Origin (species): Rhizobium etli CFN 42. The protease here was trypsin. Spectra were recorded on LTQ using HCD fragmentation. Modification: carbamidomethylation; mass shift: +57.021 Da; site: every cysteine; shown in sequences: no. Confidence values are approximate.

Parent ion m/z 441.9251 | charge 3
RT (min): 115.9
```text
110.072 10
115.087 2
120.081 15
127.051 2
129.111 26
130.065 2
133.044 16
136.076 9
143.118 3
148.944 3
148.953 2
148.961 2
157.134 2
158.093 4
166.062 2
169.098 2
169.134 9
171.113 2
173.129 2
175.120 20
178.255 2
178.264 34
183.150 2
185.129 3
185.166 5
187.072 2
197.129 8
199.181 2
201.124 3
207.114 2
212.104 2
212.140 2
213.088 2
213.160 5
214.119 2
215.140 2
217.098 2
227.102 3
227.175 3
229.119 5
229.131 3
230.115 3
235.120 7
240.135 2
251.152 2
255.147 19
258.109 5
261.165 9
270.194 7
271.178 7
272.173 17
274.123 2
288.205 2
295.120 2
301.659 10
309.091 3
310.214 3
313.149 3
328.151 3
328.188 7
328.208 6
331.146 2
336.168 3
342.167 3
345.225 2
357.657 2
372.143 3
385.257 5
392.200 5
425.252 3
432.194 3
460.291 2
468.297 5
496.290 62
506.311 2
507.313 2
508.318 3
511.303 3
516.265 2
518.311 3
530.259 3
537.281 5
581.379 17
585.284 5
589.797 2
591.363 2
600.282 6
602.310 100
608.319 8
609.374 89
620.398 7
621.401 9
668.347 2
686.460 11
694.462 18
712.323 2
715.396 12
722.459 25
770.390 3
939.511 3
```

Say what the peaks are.
133.044 = C(cam) immonium; 143.118 = int. GL-CO; 158.093 = y_1-NH3; 171.113 = int. GL; 175.120 = y_1; 199.181 = int. LL-CO; 227.102 = int. PE; 227.175 = int. LL; 240.135 = b_4-NH3++; 255.147 = y_2-NH3; 270.194 = b_2; 272.173 = y_2; 274.123 = int. LC; 301.659 = y_5++; 331.146 = int. LCG; 385.257 = y_3; 425.252 = y_4-NH3; 468.297 = a_4; 496.290 = b_4; 581.379 = a_5; 585.284 = y_5-NH3; 591.363 = b_5-H2O; 602.310 = y_5; 609.374 = b_5; 694.462 = a_6; 715.396 = y_6; 722.459 = b_6; 939.511 = b_8

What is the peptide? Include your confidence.
RLPELLCGLPR (very high, 99%)

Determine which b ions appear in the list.
b2, b4, b5, b6 and b8.

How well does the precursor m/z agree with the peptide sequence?
Expected m/z 441.9237; deviation +3.2 ppm.

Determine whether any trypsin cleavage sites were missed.
1 in total, after R1.

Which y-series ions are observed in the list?
y1, y2, y3, y5 and y6.